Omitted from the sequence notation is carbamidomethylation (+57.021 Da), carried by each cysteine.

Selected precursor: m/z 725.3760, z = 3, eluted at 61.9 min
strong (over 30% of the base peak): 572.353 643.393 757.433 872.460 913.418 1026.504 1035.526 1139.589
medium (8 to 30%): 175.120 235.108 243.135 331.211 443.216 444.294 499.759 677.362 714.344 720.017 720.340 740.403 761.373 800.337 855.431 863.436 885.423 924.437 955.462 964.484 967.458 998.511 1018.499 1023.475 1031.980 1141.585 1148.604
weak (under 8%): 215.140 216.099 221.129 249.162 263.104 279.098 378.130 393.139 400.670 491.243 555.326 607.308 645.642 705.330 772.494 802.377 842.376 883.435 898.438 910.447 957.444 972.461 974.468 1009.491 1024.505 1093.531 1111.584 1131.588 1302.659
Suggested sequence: AGYQGAHDLLLYDNAQIGVR
Confidence: 0.98
Monoisotopic mass: 2173.0916 Da; Precursor error: +6.7 ppm; Matched intensity: 67%; Bond coverage: 11 of 19; Source protein: E3 ubiquitin-protein ligase MIB2 (MIB2, Q96AX9); Protein's organism: Homo sapiens; Order not shown by the fragments: A1-D8, G18-V19
Matched peaks:
175.120: y1
279.098: internal YD
331.211: y3
393.139: internal YDN
400.670: b8++
444.294: y4
555.326: y5-NH3
572.353: y5
643.393: y6
740.403: y7-NH3
757.433: y7
800.337: b8
855.431: y8-NH3
872.460: y8
885.423: a9
913.418: b9
998.511: a10
1009.491: b10-NH3
1018.499: y9-NH3
1026.504: b10
1035.526: y9
1131.588: y10-NH3
1139.589: b11
1148.604: y10
1302.659: b12

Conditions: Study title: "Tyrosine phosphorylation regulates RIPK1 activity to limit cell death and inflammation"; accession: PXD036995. Taxonomy: Homo sapiens. The sample was digested using trypsin. Instrument and fragmentation method: Orbitrap Fusion, HCD.